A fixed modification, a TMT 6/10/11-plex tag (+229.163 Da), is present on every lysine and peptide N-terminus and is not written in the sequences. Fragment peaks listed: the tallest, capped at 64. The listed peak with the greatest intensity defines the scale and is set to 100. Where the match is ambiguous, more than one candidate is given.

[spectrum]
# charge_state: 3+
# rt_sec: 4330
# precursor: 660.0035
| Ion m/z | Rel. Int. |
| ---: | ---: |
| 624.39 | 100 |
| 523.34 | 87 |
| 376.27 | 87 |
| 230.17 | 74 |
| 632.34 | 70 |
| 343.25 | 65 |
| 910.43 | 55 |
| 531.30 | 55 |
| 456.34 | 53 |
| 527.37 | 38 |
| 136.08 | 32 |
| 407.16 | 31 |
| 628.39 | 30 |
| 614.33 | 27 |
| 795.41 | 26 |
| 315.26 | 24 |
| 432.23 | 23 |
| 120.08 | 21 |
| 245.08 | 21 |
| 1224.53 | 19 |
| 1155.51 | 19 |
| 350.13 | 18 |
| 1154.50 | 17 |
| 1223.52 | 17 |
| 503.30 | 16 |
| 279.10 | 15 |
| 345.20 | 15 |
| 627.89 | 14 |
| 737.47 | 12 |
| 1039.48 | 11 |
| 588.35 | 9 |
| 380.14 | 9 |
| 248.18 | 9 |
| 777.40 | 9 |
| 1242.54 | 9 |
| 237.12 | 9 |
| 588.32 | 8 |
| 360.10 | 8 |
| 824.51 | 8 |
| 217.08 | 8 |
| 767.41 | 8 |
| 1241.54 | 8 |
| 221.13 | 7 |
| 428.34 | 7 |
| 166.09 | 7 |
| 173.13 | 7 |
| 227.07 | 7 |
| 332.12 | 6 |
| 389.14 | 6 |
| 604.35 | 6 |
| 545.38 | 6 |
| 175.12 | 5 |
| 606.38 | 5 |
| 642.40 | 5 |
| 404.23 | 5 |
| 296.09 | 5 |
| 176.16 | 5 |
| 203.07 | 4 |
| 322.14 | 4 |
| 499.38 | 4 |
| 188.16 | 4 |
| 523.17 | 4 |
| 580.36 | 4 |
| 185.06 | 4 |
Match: DSVTYDEDSLTFK (99%)
Modified residues: only the fixed ones
Chemical formula: C82[13C]8H138N16[15N]2O31
Calculated mass: 1976.9984 Da
Mass error: -4.9 ppm
Intensity explained: 70%
Bond coverage: 12 of 12
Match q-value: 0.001
Protein: Titin (sls, Q9I7U4)
Residues whose order the peaks leave open: none
Fragment ions:
y1: 376.27
y2: 523.34
y3: 624.39
y4: 737.47
y5: 824.51
b1: 345.20
b2: 432.23
b3: 531.30
b4: 632.34
b5: 795.41
b6: 910.43
b7: 1039.48
b8: 1154.50
b9: 1241.54
y3-H2O: 606.38
b4-H2O: 614.33
b5-H2O: 777.40
b9-H2O: 1223.52
a2: 404.23
a3: 503.30
a4: 604.35
a5: 767.41
internal DS-H2O: 185.06
internal DS: 203.07
internal DE-CO: 217.08
internal DE-H2O: 227.07
internal DE: 245.08
internal YD: 279.10
internal DED: 360.10
internal TYD: 380.14
internal YDED: 523.17
immonium F: 120.08
immonium Y: 136.08
intact tag: 230.17
b8 isotope: 1155.51
b9-H2O isotope: 1224.53
b9 isotope: 1242.54

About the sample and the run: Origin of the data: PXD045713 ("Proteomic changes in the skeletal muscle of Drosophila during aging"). Taxonomy: Drosophila melanogaster. The sample: run type: fraction series; strain: w1118; material: thorax (skeletal muscle), male; mixed conditions: age 1 week and 8 weeks; fraction: 5. The peptides come from proteins digested with trypsin. The fragmentation method was HCD, and the measurements were made on Orbitrap Fusion.